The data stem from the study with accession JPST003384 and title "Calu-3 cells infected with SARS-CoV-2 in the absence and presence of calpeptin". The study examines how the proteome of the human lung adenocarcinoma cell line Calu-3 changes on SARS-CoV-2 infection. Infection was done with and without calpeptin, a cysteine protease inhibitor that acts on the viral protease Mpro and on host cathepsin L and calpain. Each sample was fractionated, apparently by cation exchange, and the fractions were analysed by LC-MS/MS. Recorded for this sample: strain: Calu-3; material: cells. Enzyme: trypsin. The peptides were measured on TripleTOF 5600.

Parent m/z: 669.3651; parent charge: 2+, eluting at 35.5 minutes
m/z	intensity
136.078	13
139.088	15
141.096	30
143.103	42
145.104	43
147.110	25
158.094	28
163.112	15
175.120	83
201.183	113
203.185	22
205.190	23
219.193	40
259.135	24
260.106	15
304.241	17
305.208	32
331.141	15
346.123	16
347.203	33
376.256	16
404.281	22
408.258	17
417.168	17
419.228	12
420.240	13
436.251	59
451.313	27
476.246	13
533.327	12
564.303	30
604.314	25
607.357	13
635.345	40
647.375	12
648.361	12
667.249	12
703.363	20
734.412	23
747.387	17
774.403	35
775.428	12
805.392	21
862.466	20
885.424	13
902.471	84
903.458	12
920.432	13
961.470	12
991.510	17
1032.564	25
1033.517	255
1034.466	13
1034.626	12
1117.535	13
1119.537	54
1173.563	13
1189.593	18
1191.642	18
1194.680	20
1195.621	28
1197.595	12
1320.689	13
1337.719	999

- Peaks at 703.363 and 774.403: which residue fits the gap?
  The peaks are 71.040 apart, matching alanine (A) with residue mass 71.037.

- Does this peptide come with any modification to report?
  Yes, record an iTRAQ 8-plex tag on the N-terminus.

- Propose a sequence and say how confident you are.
  * (+304.21)-MQAVQEATR (0.90)

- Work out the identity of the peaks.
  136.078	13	?
139.088	15	?
141.096	30	?
143.103	42	?
145.104	43	?
147.110	25	?
158.094	28	y1-NH3
163.112	15	?
175.120	83	y1
201.183	113	?
203.185	22	?
205.190	23	?
219.193	40	?
259.135	24	y2-NH3
260.106	15	?
304.241	17	?
305.208	32	?
331.141	15	?
346.123	16	?
347.203	33	y3
376.256	16	?
404.281	22	?
408.258	17	a1
417.168	17	?
419.228	12	?
420.240	13	?
436.251	59	b1
451.313	27	?
476.246	13	y4
533.327	12	?
564.303	30	b2
604.314	25	y5
607.357	13	a3
635.345	40	b3
647.375	12	?
648.361	12	?
667.249	12	?
703.363	20	y6
734.412	23	b4
747.387	17	?
774.403	35	y7
775.428	12	?
805.392	21	?
862.466	20	b5
885.424	13	y8-NH3
902.471	84	y8
903.458	12	?
920.432	13	?
961.470	12	?
991.510	17	b6
1032.564	25	?
1033.517	255	?
1034.466	13	?
1034.626	12	?
1117.535	13	?
1119.537	54	?
1173.563	13	?
1189.593	18	?
1191.642	18	?
1194.680	20	?
1195.621	28	?
1197.595	12	?
1320.689	13	?
1337.719	999	?

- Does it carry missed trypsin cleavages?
  No site was missed.

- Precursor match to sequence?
  The error is +6.0 ppm relative to the theoretical m/z of 669.3611.

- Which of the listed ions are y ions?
  y1, y3, y4, y5, y6, y7 and y8.

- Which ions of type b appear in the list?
  b1, b2, b3, b4, b5 and b6.